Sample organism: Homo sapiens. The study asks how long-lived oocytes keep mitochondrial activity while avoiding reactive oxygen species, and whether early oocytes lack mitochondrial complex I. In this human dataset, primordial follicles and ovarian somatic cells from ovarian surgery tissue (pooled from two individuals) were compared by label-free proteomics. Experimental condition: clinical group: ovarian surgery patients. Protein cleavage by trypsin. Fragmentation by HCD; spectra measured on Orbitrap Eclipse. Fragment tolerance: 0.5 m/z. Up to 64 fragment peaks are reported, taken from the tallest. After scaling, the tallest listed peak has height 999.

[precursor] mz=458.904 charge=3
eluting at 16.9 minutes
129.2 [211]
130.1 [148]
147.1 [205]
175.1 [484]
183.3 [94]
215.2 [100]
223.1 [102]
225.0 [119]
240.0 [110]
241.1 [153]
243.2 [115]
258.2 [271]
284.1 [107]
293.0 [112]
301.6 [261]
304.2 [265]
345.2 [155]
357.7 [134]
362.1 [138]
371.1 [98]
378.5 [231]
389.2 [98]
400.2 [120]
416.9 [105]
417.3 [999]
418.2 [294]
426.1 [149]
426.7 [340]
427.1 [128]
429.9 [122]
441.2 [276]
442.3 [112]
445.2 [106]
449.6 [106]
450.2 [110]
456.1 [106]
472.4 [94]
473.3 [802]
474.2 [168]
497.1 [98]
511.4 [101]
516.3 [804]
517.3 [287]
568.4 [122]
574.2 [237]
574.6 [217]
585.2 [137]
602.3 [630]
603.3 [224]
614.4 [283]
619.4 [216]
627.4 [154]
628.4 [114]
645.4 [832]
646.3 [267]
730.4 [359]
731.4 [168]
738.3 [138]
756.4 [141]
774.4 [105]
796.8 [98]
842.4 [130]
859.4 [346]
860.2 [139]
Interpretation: TRSQEQEVLER (firm)
Calculated monoisotopic mass: 1373.6899 Da
Bond coverage: 9 of 10
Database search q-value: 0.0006
Taxon: Homo sapiens
Observed mass: 1373.690 Da
Assigned peaks: 175.1 = y1; 304.2 = y2; 417.3 = y3; 516.3 = y4; 645.4 = y5; 258.2 = b2; 345.2 = b3; 473.3 = b4; 602.3 = b5; 301.6 = b5++; 730.4 = b6; 859.4 = b7; 400.2 = y3-NH3; 241.1 = b2-NH3; 418.2 = y3 isotope; 474.2 = b4 isotope; 517.3 = y4 isotope; 603.3 = b5 isotope; 646.3 = y5 isotope; 731.4 = b6 isotope; 860.2 = b7 isotope